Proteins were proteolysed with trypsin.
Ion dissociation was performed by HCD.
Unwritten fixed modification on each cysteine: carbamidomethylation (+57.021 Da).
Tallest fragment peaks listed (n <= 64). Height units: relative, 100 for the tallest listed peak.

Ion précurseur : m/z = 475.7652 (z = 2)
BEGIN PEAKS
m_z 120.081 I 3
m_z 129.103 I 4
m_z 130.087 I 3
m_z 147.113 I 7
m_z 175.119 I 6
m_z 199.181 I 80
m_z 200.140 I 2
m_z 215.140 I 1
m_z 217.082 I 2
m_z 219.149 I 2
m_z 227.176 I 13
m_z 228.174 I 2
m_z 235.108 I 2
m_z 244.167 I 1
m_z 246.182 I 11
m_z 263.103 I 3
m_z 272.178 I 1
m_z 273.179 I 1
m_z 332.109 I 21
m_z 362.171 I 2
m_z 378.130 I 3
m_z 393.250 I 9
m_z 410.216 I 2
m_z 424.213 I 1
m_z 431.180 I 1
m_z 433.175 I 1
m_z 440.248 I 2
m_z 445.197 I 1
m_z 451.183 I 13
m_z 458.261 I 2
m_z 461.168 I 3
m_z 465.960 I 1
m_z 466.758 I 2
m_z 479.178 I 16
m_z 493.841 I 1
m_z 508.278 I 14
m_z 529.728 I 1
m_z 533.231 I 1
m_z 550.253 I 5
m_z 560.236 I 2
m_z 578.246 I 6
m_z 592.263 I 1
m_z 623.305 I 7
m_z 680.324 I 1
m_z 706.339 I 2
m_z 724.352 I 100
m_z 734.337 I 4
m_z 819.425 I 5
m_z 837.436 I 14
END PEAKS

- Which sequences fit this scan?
  LITDDFVK (firm)

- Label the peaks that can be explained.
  {"120.081": "imm(F)", "129.103": "y1-H2O", "130.087": "y1-NH3", "147.113": "y1", "199.181": "a2", "215.140": "internal IT", "217.082": "internal TD", "227.176": "b2", "235.108": "internal DF-CO", "246.182": "y2", "263.103": "internal DF", "332.109": "internal TDD", "362.171": "internal DFV", "378.130": "internal DDF", "393.250": "y3", "410.216": "y7-H2O²⁺", "445.197": "internal ITDD", "466.758": "p-H2O²⁺", "479.178": "internal TDDF", "508.278": "y4", "623.305": "y5", "706.339": "y6-H2O", "724.352": "y6", "819.425": "y7-H2O", "837.436": "y7"}

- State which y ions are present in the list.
  y1, y2, y3, y4, y5, y6 and y7.

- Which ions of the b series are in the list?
  b2.

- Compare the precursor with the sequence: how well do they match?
  theoretical_mz=475.7633; error=+4.0 ppm.

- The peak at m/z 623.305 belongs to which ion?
  That peak, m/z 623.305, is y5: the last 5 residues (DDFVK), charge 1+.